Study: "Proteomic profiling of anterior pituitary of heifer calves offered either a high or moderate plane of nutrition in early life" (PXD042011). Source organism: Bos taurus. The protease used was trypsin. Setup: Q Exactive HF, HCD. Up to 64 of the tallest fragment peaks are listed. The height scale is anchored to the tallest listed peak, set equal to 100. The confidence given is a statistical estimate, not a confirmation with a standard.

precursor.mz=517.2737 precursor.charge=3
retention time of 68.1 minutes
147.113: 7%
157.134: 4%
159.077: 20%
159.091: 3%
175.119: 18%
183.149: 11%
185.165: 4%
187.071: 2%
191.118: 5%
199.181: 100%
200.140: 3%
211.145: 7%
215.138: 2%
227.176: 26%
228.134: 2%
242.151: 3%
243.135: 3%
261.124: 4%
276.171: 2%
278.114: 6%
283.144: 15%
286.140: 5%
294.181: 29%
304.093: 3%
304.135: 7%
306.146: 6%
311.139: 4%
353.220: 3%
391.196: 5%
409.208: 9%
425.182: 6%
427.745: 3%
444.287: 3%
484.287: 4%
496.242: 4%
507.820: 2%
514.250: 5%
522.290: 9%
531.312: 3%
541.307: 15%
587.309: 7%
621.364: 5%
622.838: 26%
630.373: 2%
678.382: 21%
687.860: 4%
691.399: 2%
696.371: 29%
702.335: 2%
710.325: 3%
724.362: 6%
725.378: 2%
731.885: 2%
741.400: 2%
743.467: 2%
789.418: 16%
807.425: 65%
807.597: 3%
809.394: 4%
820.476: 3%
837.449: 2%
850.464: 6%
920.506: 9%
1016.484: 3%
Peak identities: 175.12 [y1 +R], 741.40 [y5], 427.75 [y6(2+) +L], 484.29 [y7(2+) +L], 541.31 [y8(2+) +N], 622.84 [y9(2+) +Y], 696.37 [y10(2+) +F], 731.89 [y11(2+) +A], 159.08 [b2 +SA], 306.15 [b3 +F], 587.31 [y4-NH3], 724.36 [y5-NH3], 837.45 [y6-NH3], 687.86 [y10-NH3(2+)], 391.20 [int YNL], 425.18 [int FYN]
Putative peptide: SAFYNLLHC[Carbamidomethyl]LRR
How sure: 99%
Formula: C69H108N22O17S
Monoisotopic mass: 1548.7984 Da
Mass error: +0.6 ppm
Share of listed intensity explained: 26%
Neutral mass: 1548.799 Da
Stretches of unproven order: H8-R11